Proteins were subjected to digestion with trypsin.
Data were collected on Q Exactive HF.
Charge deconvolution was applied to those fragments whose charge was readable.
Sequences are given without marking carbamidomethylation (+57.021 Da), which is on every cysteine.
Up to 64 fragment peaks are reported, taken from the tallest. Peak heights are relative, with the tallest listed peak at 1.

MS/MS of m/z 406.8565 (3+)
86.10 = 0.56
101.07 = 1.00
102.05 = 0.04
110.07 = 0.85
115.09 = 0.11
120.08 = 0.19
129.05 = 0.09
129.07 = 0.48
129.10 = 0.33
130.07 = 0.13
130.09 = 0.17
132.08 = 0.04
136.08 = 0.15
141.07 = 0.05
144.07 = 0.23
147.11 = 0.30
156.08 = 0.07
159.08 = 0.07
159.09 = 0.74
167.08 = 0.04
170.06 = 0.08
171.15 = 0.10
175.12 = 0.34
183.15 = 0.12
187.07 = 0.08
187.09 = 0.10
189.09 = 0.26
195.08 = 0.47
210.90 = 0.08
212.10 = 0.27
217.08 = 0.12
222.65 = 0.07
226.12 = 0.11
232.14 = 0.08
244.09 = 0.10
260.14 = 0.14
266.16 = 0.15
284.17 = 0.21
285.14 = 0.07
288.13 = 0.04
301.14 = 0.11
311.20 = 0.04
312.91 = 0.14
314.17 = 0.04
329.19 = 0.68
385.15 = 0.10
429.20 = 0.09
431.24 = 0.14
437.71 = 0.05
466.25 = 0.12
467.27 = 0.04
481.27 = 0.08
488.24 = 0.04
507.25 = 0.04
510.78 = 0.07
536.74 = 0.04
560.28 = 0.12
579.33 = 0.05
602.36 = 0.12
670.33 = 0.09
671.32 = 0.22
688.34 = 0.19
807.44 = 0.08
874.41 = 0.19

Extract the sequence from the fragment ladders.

The precursor ion at m/z 406.8565 carries charge 3+, so its neutral mass is 1217.548 Da.

Here is the y series, read from the C-terminus and starting from water plus a proton (19.018):
y1 147.11: +128.09 = K
y2 284.17: +137.06 = H
y3 431.24: +147.07 = F
y4 560.28: +129.04 = E
y5 688.34: +128.06 = Q
y6 874.41: +186.07 = W
Last y ion to MH+: 344.14 = an open gap

The b ladder begins at 1.007 (a proton) and is read from the N-terminus:
b? 129.07: +128.06 = a gap that fits Q, or A + G (order open)
b? 244.09: +115.02 = D

Given the precursor mass, the b ion at 244.09 and the y ion at 874.41 break bonds that are 101.06 apart: T

Together the steps give <128.06>DTWQEFHK, with each open stretch written as its mass.

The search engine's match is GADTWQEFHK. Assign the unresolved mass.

GA accounts for the 128.06 gap (calc. 128.059).
Whole peptide: calculated 1217.547 Da, measured 1217.548.

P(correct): 0.99
Identified fragments:
a(2): 101.07
Imm-E: 102.05
Imm-H: 110.07
Imm-F: 120.08
b(2): 129.07
y(1)-H2O: 129.10
y(1)-NH3: 130.09
y(1): 147.11
AD-CO internal: 159.08
Imm-W: 159.09
AD internal: 187.07
DT-CO internal: 189.09
DT internal: 217.08
b(3): 244.09
TW-CO internal: 260.14
y(2): 284.17
FH internal: 285.14
TW internal: 288.13
y(6)-NH3++: 429.20
y(3): 431.24
y(6)++: 437.71
y(7)++: 488.24
y(8)-H2O++: 536.74
y(4): 560.28
y(5)-H2O: 670.33
y(5)-NH3: 671.32
y(5): 688.34
y(6): 874.41